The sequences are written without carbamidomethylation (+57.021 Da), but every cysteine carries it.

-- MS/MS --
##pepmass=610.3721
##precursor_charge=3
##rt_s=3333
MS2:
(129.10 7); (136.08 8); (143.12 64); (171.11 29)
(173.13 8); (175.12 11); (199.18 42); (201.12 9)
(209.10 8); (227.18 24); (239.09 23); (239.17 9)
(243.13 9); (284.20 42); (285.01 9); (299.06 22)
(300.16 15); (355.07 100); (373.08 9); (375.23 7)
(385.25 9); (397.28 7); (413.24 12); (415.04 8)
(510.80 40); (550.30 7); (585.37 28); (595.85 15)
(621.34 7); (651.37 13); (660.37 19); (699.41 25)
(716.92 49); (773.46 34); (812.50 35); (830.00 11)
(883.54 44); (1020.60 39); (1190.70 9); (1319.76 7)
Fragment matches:
a2	143.12
b2	171.11
internal LS-CO	173.13
y1	175.12
internal II-CO	199.18
internal LS	201.12
internal HA	209.10
internal II	227.18
internal IE	243.13
b3	284.20
internal IEG	300.16
y3	375.23
b4	397.28
internal IIEG	413.24
y9 2+	510.80
y5	585.37
y11 2+	595.85
y12-H2O 2+	651.37
y12 2+	660.37
y6	699.41
y13 2+	716.92
y14 2+	773.46
y7	812.50
y15 2+	830.00
y8	883.54
y9	1020.60
y11	1190.70
Match: GIIIIEGIHALNPLLSR
Match probability: 0.99
Precursor mass error: +0.6 ppm
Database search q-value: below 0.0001

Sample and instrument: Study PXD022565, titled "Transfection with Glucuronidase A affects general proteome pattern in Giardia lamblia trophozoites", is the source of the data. Material from Giardia duodenalis assemblage B was analysed. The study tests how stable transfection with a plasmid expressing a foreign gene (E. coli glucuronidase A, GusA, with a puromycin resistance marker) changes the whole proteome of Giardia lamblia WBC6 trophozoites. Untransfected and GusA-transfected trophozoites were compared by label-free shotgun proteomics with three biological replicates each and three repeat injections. Conditions of this sample: strain: WBC6; material: trophozoites; genotype: wild type (untransfected); medium: modified TYI-S-33. Digestion enzyme: trypsin. Instrument used: Q Exactive HF. Fragmentation used: HCD.